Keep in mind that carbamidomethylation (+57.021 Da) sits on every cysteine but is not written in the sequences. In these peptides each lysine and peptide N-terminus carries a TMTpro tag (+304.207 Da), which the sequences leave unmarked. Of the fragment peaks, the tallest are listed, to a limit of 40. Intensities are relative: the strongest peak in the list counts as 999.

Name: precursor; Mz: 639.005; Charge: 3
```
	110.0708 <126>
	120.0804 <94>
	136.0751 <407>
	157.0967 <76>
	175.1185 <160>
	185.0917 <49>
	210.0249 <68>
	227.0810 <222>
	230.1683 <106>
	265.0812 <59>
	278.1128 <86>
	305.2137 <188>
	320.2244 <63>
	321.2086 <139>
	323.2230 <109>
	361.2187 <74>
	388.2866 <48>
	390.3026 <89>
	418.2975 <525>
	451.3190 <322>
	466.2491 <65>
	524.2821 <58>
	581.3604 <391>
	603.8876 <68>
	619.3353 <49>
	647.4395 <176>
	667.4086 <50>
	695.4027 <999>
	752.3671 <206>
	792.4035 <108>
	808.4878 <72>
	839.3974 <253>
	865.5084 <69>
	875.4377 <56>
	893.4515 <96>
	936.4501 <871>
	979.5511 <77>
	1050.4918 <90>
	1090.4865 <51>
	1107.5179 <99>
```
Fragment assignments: {"175.1185": "y1 +R", "361.2187": "y3 +SV", "524.2821": "y4 +Y", "752.3671": "y6 +NN", "839.3974": "y7 +S", "936.4501": "y8 +P", "1050.4918": "y9 +N", "1107.5179": "y10 +G", "418.2975": "b1 +I", "581.3604": "b2 +Y", "695.4027": "b3 +N", "808.4878": "b4 +I", "865.5084": "b5 +G", "979.5511": "b6 +N", "1090.4865": "y10-NH3", "390.3026": "a1", "667.4086": "a3", "157.0967": "int. PS-CO", "185.0917": "int. PS", "278.1128": "int. YN", "136.0751": "Imm-Y", "305.2137": "intact tag"}
Candidate: IYNIGNPSNNYSVR, 99%
Calculated monoisotopic mass: 1913.9920 Da; Matched intensity: 71%; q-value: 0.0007; Observed mass: 1913.993 Da

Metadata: Proteins were subjected to digestion with trypsin. Instrument for these spectra: Orbitrap Exploris 480. Note that fragments of known charge are reported as if singly charged.